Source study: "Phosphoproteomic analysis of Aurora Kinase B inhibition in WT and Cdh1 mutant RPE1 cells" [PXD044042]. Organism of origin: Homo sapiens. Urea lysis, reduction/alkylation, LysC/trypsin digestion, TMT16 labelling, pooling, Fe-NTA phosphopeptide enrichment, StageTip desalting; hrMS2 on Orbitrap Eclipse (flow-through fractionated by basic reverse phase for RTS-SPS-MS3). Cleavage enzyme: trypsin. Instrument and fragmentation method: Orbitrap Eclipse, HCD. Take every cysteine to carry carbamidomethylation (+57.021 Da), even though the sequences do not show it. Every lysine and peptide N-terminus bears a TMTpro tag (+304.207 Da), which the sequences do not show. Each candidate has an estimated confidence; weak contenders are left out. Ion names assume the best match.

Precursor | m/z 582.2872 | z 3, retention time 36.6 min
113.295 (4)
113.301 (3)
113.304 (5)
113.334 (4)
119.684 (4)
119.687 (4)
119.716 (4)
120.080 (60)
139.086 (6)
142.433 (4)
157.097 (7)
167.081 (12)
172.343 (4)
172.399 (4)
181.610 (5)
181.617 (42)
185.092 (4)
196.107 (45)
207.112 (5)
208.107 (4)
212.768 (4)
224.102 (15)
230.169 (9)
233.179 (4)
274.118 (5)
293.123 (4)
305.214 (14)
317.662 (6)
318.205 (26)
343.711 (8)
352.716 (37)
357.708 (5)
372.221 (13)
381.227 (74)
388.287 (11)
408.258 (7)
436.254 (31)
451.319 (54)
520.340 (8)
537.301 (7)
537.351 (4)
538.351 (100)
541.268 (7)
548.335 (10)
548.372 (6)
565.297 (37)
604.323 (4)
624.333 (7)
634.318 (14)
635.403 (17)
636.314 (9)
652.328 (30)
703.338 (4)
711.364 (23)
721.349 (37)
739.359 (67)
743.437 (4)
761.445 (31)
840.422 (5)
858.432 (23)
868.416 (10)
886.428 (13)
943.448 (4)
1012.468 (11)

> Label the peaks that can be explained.
* 451.32 = y1 +K
* 538.35 = y2 +S
* 635.40 = y3 +P
* 318.21 = y3^2
* 436.25 = b1 +M
* 565.30 = b2 +E
* 652.33 = b3 +S
* 739.36 = b4 +S
* 886.43 = b5 +F
* 943.45 = b6 +G
* 520.34 = y2-H2O
* 352.72 = y4-H3PO4^2
* 761.45 = y5-H3PO4
* 381.23 = y5-H3PO4^2
* 634.32 = b3-H2O
* 721.35 = b4-H2O
* 868.42 = b5-H2O
* 1012.47 = b7-H3PO4
* 408.26 = a1
* 537.30 = a2
* 624.33 = a3
* 711.36 = a4
* 858.43 = a5
* 157.10 = internal PS-CO
* 167.08 = internal PS-H2O
* 185.09 = internal PS
* 120.08 = imm(F)
* 305.21 = cleaved tag

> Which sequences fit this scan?
MESSFGS[Phospho]PSK
Posterior probability: 0.99

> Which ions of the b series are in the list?
b1, b2, b3, b4, b5 and b6.

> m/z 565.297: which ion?
Identity of m/z 565.297: b2 - the first 2 residues (ME), charge 1+.

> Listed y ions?
y1, y2 and y3.